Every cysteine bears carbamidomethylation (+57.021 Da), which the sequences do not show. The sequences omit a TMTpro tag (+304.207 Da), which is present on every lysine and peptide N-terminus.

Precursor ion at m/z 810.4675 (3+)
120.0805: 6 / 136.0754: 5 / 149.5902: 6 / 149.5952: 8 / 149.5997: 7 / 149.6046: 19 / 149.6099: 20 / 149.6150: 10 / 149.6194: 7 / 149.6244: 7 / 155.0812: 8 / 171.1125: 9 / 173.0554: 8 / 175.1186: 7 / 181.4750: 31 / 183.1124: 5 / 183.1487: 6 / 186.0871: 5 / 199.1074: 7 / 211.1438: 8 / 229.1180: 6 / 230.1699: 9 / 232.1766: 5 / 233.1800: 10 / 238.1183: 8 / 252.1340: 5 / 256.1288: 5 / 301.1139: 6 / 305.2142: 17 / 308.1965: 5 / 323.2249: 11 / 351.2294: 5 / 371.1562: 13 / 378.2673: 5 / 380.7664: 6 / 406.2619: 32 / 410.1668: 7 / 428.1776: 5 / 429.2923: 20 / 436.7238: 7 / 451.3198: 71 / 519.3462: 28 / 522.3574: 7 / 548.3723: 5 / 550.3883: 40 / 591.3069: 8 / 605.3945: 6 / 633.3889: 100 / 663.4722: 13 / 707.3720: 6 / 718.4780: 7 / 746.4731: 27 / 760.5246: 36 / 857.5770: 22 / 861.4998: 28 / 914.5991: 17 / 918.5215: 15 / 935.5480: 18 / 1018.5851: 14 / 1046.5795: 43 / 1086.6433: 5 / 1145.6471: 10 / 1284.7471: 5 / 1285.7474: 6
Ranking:
#1 TLNIN[Deamidated]GQVPTGDGPPLVK | 99%
Formula: C96[13C]14H183N23[15N]4O33 | Calculated mass: 2428.3823 Da | Share of listed intensity explained: 74% | Bond coverage: 15 of 17 | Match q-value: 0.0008 | Source protein: Protein 4.1 (Epb41, P48193) | Residues: 710-727 | Precursor neutral mass: 2428.381 Da
Peak assignments:
| m/z | ion |
|---|---|
| 633.39 | b3 |
| 451.32 | y1 |
| 1046.58 | b7 |
| 550.39 | y2 |
| 760.52 | y4 |
| 406.26 | b1 |
| 861.50 | b5 |
| 519.35 | b2 |
| 746.47 | b4 |
| 857.58 | y5 |
| 429.29 | y5++ |
| 914.60 | y6 |
| 305.21 | intact tag |
| 918.52 | b6 |
| 1018.59 | a7 |
| 371.16 | int(PTGD) |
| 663.47 | y3 |
| 1145.65 | b8 |
| 171.11 | int(PT-CO) |
| 211.14 | int(PL) |
| 173.06 | int(N[Deamidated]G) |
| 155.08 | int(GP) |
| 238.12 | int(PTG-H2O) |
| 718.48 | a4 |
| 199.11 | int(PT) |
| 229.12 | int(IN[Deamidated]) |
| 605.39 | a3 |
| 380.77 | y4++ |
| 301.11 | int(N[Deamidated]GQ) |
| 1285.75 | y10 13C |
| 183.15 | int(PL-CO) |
| 308.20 | int(PPL) |
| 1086.64 | y8 |
| 428.18 | int(PTGDG) |
| 256.13 | int(PTG) |
| 1284.75 | y10 |
| 378.27 | a1 |
| 252.13 | int(GPP) |
| 186.09 | int(GQ) |

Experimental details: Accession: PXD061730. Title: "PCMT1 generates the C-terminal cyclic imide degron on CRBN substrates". The study covers Homo sapiens and Mus musculus. The sample: run type: fraction series; material: hippocampus; tmt channels: wild type and Crbn knockout mice (4 each); fraction: 10. The enzyme used for digestion was trypsin. Recorded with HCD fragmentation (instrument: Orbitrap Eclipse).